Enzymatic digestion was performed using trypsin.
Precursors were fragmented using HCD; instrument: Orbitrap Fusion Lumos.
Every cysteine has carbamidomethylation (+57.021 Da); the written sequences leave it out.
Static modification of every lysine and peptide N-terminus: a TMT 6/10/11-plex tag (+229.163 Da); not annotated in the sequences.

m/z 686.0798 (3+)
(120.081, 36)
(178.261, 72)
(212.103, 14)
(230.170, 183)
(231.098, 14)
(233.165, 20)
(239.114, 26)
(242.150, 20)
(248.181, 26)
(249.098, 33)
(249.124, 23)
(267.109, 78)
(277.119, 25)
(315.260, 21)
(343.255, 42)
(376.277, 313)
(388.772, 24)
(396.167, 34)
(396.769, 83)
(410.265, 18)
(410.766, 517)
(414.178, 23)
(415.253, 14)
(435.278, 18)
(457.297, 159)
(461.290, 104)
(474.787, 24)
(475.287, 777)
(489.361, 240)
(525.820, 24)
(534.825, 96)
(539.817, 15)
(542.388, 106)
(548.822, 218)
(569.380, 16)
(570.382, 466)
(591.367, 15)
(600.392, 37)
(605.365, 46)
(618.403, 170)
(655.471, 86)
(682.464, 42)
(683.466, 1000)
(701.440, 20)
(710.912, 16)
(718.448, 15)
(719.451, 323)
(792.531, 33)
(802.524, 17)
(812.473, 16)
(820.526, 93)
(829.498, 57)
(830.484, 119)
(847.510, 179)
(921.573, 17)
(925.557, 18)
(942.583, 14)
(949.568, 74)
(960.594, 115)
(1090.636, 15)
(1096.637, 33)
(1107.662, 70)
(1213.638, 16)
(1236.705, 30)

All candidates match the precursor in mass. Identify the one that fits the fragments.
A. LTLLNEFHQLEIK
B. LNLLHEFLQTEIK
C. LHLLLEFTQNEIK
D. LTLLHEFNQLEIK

Option: B; peptide: LNLLHEFLQTEIK. Number of matched b and y ions: 4 for A, 19 for B, 4 for C and 4 for D.

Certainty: confident, 99%
Ions assigned:
* 376.28 = y1
* 489.36 = y2
* 618.40 = y3
* 719.45 = y4
* 847.51 = y5
* 960.59 = y6
* 1107.66 = y7
* 1236.71 = y8
* 343.26 = b1
* 457.30 = b2
* 570.38 = b3
* 683.47 = b4
* 820.53 = b5
* 410.77 = b5(2+)
* 949.57 = b6
* 475.29 = b6(2+)
* 1096.64 = b7
* 548.82 = b7(2+)
* 605.37 = b8(2+)
* 600.39 = y3-H2O
* 701.44 = y4-H2O
* 829.50 = y5-H2O
* 830.48 = y5-NH3
* 415.25 = y5-H2O(2+)
* 942.58 = y6-H2O
* 1090.64 = y7-NH3
* 539.82 = b7-H2O(2+)
* 710.91 = b10-H2O(2+)
* 315.26 = a1
* 542.39 = a3
* 655.47 = a4
* 792.53 = a5
* 921.57 = a6
* 231.10 = int(TE)
* 239.11 = int(HE-CO)
* 242.15 = int(LQ)
* 249.10 = int(HE-H2O)
* 249.12 = int(EF-CO)
* 267.11 = int(HE)
* 277.12 = int(EF)
* 396.17 = int(HEF-H2O)
* 414.18 = int(HEF)
* 120.08 = F immonium
* 230.17 = tag ion